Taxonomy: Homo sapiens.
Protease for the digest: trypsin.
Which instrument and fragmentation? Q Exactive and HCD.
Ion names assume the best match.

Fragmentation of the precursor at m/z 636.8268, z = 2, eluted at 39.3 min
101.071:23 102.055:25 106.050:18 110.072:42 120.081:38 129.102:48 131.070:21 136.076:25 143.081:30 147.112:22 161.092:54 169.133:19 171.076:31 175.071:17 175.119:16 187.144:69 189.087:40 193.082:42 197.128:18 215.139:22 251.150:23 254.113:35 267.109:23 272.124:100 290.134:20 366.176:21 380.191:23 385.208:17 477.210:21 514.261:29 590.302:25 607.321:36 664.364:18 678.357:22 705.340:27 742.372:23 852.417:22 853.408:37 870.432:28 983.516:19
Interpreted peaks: imm. Q (101.071), imm. E (102.055), y1+ (106.050), imm. H (110.072), a2+ (161.092), b2-H2O+ (171.076), y2-H2O+ (175.071), int. TI-CO (187.144), b2+ (189.087), y2+ (193.082), int. TI-H2O (197.128), int. TI (215.139), int. HL (251.150), int. EH (267.109), b3-H2O+ (272.124), b3+ (290.134), int. VEH (366.176), int. EHL (380.191), b4-H2O+ (385.208), y5+ (514.261), y7+ (742.372), y8-H2O+ (852.417), y8-NH3+ (853.408), y8+ (870.432), y9+ (983.516)
ID: TSTIQVEHLASS
Chance of being right: 99%
Modifications: none; Calculated monoisotopic mass: 1271.6357 Da; Precursor mass error: +2.6 ppm; Share of listed intensity explained: 66%; Cleavages seen: 7 of 11; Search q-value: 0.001; Species: Homo sapiens; Residues whose order the peaks leave open: T1-S2, V6-E7, H8-A10